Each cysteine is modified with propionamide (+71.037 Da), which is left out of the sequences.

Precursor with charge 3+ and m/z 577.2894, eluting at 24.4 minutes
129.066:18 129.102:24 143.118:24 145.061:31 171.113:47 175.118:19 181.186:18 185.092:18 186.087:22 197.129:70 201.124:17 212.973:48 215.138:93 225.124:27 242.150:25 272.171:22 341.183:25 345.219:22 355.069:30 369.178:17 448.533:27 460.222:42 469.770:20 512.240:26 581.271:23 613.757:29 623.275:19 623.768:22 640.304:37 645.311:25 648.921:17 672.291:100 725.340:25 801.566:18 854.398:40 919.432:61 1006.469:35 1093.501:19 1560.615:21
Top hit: VAAAAGPVSSPPGSPGHDR
P(correct): 0.99
PTMs: none
Chemical formula: C73H116N24O25
Theoretical neutral mass: 1728.8543 Da
Error: -4.6 ppm
Intensity explained: 32%
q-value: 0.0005
Organism: Bos taurus
Observed mass: 1728.846 Da
Residues the ladder does not order: V1-A2, A4-G6, P7-V8, G13-S14, P15-D18
Marked peaks: 919.432: y9, 171.113: b2, 460.222: y9^2, 1006.469: y10, 725.340: y7, 645.311: y13^2, 242.150: b3, 341.183: int(GPVS), 143.118: a2, 581.271: y5, 175.118: y1, 1093.501: y11, 369.178: int(SSPP)

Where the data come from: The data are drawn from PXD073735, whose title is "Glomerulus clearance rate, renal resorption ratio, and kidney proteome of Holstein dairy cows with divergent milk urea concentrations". The biological material was derived from Bos taurus. Recorded for this sample: strain: German Holstein; material: kidney cortex and medulla; medium: total mixed ration, 15% crude protein. Cleaved with trypsin. For these measurements the instrument was Q Exactive HF.